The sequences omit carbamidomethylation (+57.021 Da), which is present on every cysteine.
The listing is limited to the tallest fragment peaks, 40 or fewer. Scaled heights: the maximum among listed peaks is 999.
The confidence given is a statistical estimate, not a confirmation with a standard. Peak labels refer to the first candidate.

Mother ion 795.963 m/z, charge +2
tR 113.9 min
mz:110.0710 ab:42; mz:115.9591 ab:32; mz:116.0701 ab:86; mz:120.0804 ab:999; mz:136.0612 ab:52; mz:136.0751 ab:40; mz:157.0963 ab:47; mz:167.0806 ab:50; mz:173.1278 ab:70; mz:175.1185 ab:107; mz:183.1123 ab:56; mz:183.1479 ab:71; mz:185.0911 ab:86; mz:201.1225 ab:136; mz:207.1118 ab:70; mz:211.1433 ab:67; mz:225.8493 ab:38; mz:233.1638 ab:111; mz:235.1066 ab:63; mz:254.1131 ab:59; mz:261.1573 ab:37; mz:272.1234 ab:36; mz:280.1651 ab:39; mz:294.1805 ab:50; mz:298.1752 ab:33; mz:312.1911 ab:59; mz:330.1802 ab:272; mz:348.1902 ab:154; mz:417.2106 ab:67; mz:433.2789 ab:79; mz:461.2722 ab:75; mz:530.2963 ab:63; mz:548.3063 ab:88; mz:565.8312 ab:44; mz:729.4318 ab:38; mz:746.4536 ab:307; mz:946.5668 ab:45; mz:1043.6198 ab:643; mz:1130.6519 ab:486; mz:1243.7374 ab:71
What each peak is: [(120.0804, "F immonium"), (1043.6198, "y9"), (1130.6519, "y10"), (746.4536, "y6"), (330.1802, "b3-H2O"), (348.1902, "b3"), (201.1225, "b2"), (233.1638, "int(FI-CO)"), (175.1185, "y1"), (548.3063, "b5"), (185.0911, "int(SP)"), (433.2789, "a4"), (461.2722, "b4"), (1243.7374, "y11"), (183.1479, "int(IP-CO)"), (173.1278, "a2"), (207.1118, "int(SF-CO)"), (211.1433, "int(IP)"), (530.2963, "b5-H2O"), (235.1066, "int(SF)"), (312.1911, "int(PIT)"), (254.1131, "int(SPS-H2O)"), (183.1123, "b2-H2O"), (294.1805, "int(PIT-H2O)"), (167.0806, "int(SP-H2O)"), (157.0963, "int(SP-CO)"), (946.5668, "y8"), (565.8312, "y10++"), (280.1651, "int(ISP-H2O)"), (729.4318, "y6-NH3"), (261.1573, "int(FI)"), (272.1234, "int(SPS)"), (298.1752, "int(ISP)")]
Peptide matches: {"LSFISPSIPITFLR": "99%"}
Mods: none
Molecular formula: C77H123N17O19
Monoisotopic mass: 1589.9181 Da
Bond coverage: 7 of 13
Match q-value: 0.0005
Precursor neutral mass: 1589.911 Da

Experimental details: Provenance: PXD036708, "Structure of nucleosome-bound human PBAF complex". In terms of species, the sample is from Homo sapiens. Enzyme: trypsin. Instrument: Q Exactive, HCD.